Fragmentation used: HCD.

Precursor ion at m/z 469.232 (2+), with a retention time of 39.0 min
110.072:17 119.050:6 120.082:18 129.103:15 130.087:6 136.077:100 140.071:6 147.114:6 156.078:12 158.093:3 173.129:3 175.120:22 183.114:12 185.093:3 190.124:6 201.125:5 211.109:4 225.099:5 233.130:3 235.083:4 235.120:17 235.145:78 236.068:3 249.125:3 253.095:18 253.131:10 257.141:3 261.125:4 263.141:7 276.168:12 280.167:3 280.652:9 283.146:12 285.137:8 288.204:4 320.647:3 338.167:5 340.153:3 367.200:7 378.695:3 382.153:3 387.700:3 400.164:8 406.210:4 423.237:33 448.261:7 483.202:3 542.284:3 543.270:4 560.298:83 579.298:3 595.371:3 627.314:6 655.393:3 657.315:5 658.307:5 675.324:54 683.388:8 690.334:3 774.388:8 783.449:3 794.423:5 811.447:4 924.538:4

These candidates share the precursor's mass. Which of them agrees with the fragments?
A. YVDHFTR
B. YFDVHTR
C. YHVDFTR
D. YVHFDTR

Option A, YVDHFTR.

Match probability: 99%
Interpreted peaks: 175.12 is y1; 276.17 is y2; 423.24 is y3; 560.30 is y4; 280.65 is y4++; 675.32 is y5; 338.17 is y5++; 774.39 is y6; 387.70 is y6++; 263.14 is b2; 158.09 is y1-NH3; 406.21 is y3-NH3; 542.28 is y4-H2O; 543.27 is y4-NH3; 657.32 is y5-H2O; 378.70 is y6-H2O++; 235.15 is a2; 225.10 is DH-CO internal; 249.13 is FT internal; 253.10 is DH internal; 257.14 is HF-CO internal; 285.14 is HF internal; 400.16 is DHF internal; 110.07 is H immonium; 120.08 is F immonium; 136.08 is Y immonium